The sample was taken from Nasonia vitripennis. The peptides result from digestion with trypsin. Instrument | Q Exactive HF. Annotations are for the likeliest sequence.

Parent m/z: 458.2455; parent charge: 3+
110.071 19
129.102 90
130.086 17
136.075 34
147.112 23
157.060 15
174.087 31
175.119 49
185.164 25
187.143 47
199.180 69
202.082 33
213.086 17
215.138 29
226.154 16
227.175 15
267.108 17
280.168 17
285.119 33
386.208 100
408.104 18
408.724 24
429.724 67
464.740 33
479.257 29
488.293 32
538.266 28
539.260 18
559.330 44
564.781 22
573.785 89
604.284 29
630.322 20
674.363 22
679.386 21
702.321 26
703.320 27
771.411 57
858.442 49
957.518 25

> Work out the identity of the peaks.
a2 174.087, y1 175.119, TI-CO internal 187.143, b2 202.082, PD internal 213.086, TI internal 215.138, y6^2 280.168, b3-H2O 285.119, y8^2 386.208, y9^2 429.724, y10^2 479.257, y5 488.293, y6 559.330, y7 674.363, y8 771.411, y9 858.442, y10 957.518

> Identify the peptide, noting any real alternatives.
1. NSTIVSPDAGGAKR [0.99]

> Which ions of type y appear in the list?
y1, y5, y6, y7, y8, y9 and y10.

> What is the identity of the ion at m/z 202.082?
The ion b2 gives the peak at m/z 202.082; it corresponds to the first 2 residues (NS), charge 1+.

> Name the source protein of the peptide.
ribose-phosphate diphosphokinase (A0A7M7IR62), residues 247 to 260; number of other genes with the same peptide: 5.